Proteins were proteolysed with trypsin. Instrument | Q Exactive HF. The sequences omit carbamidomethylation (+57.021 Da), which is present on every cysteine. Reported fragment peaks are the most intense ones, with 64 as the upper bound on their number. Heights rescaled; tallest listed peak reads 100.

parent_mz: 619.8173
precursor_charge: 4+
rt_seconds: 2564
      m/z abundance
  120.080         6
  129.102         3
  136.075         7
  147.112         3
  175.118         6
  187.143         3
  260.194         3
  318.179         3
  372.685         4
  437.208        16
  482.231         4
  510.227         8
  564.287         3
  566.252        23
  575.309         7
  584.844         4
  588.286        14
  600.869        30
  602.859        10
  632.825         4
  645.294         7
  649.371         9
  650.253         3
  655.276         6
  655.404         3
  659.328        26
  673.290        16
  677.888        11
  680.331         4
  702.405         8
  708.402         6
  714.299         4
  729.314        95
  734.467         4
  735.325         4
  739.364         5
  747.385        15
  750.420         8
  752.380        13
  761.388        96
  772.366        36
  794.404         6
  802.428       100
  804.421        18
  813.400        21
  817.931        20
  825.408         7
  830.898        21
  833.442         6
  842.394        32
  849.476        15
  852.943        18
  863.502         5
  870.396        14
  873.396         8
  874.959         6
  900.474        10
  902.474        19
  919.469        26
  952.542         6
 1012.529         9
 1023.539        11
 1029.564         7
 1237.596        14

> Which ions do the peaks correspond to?
mz,ion
802.428,y13++
761.388,b14++
729.314,y5+
772.366,b7+
842.394,y6+
566.252,y4+
817.931,b15++
902.474,y15++
852.943,y14++
437.208,y3+
673.290,b6+
1237.596,y10+
752.380,b14-H2O++
649.371,int PIRPGQ
510.227,b5+
873.396,b8+
645.294,a6+
136.075,immonium Y
175.118,y1+
120.080,immonium F
655.276,b6-H2O+
482.231,a5+

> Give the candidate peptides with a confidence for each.
1. GSIDHYVTPIRPGQILYEFDR (confidence 99%)

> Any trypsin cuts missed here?
Zero missed sites.

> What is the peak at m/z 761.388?
m/z 761.388 is labelled b14++, which refers to the first 14 residues (GSIDHYVTPIRPGQ), charge 2+.